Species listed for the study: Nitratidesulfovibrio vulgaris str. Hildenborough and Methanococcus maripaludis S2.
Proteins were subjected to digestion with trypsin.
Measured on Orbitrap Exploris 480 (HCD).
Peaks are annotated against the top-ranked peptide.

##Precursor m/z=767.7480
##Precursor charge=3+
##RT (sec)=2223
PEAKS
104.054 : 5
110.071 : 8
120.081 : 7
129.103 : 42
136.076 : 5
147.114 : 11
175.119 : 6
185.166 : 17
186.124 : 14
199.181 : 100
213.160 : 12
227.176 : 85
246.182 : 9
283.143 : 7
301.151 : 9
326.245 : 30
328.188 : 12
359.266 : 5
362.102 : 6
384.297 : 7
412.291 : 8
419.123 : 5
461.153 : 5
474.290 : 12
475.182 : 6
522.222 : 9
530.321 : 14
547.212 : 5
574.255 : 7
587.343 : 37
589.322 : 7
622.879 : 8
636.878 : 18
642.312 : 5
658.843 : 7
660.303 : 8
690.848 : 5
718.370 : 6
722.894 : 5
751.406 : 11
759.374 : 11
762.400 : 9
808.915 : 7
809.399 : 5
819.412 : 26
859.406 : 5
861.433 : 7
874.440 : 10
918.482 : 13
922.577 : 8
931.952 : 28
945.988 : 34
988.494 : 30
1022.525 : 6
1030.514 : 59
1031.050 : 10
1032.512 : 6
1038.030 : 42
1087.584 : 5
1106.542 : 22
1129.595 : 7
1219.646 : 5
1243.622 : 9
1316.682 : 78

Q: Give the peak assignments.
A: 147.11: y1, 246.18: y2, 359.27: y3, 474.29: y4, 589.32: y5, 718.37: y6, 819.41: y7, 918.48: y8, 1106.54: y10, 1316.68: y12, 658.84: y12++, 722.89: y13++, 751.41: y14++, 808.92: y15++, 874.44: y16++, 931.95: y17++, 988.49: y18++, 1038.03: y19++, 227.18: b2, 326.25: b3, 129.10: y1-H2O, 199.18: a2, 185.17: internal-IV-CO, 186.12: internal-GK, 213.16: internal-IV, 301.15: internal-DGK, 328.19: internal-VLD, 362.10: internal-DMD, 419.12: internal-DMDG, 461.15: internal-TEDD, 104.05: imm. M

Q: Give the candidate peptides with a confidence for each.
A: LIVLDMDGKPIGMVTEDDIVK, probability 0.99

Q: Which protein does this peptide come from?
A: CBS domain-containing protein (MMP1016, Q6LYH5, Methanococcus maripaludis), residues 159 to 179.

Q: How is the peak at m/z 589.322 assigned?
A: m/z 589.322 represents y5, namely the last 5 residues (DDIVK), charge 1+.

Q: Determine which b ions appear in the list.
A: b2 and b3.